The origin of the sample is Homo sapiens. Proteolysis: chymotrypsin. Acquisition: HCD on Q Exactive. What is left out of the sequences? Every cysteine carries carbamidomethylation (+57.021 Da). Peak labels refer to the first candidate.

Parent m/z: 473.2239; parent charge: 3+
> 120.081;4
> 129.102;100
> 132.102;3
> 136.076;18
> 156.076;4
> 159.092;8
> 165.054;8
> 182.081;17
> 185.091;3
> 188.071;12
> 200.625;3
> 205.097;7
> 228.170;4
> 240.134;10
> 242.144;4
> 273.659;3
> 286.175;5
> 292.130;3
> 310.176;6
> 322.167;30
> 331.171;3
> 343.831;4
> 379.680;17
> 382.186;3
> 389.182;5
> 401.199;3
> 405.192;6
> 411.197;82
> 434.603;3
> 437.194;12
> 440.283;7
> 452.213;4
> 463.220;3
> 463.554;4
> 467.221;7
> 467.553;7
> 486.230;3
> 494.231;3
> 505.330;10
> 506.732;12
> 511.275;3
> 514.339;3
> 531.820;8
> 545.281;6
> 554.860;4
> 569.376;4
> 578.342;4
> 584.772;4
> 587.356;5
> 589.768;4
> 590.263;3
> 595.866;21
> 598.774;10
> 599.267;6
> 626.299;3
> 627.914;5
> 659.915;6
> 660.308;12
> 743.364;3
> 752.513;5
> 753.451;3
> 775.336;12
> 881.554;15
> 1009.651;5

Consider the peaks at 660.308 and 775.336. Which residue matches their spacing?
A difference of 115.028 is observed; it matches aspartate (D), residue mass 115.027.

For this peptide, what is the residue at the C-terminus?
W, tryptophan.

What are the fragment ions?
322.167 b6²⁺, 379.680 b7²⁺, 437.194 b8²⁺, 775.336 y6, 506.732 b9-NH3²⁺, 660.308 y5, 598.774 b11-NH3²⁺, 159.092 immonium W, 467.553 prec-H2O³⁺+i, 205.097 y1, 467.221 prec-H2O³⁺, 545.281 y4, 389.182 y3, 626.299 b6-NH3, 292.130 y2, 511.275 b5-NH3, 200.625 b3²⁺

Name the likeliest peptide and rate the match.
SRRGADDDRPSW
Confidence in the match: almost certain, 99%